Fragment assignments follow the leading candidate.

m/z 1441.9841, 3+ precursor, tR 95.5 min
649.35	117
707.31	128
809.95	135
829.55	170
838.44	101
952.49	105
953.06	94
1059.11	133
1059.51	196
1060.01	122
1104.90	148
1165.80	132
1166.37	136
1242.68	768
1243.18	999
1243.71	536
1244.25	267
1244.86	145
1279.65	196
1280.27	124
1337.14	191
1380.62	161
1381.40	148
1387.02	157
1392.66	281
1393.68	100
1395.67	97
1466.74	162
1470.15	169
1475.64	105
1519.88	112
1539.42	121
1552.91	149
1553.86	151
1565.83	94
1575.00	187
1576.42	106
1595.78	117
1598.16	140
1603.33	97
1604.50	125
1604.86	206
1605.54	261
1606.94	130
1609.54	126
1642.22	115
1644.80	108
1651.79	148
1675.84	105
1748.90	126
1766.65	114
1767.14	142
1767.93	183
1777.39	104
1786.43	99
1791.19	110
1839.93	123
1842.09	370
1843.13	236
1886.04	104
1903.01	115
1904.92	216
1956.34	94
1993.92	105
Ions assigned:
1392.66,y12
1552.91,y13
1651.79,y14
1766.65,y15
1904.92,b11
953.06,b11 2+
1059.51,b13 2+
1337.14,b18 2+
1387.02,b19 2+
1466.74,b20 2+
1395.67,b7-NH3
649.35,y5-H2O or b6 2+
1165.80,b15 2+ or b5-NH3
1279.65,b17 2+ or b6-H2O
1393.68,y12 13C
1553.86,y13 13C
Top hit: (tmtpro)-GDIC(cam)K(tmtpro)DDFDN(deam)DNVPDIDDVC(cam)PENNAISETDFR
Estimated confidence: speculative
Next best: (tmtpro)-GDIC(cam)K(tmtpro)DDFDNDN(deam)VPDIDDVC(cam)PENNAISETDFR (speculative)
These differ only in where the modification sits.
Measured neutral mass: 4322.930 Da

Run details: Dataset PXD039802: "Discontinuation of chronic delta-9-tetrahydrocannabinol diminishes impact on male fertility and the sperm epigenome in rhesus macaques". The material is from Macaca mulatta. Sample details: run type: fraction series; material: seminal fluid; mixed conditions: pre-THC, moderate THC, heavy THC and post-discontinuation samples plus pooled reference. Digestion protease: trypsin. Tandem mass spectra were obtained on Orbitrap Fusion. Fragment masses are of low resolution, good to about 0.5 m/z.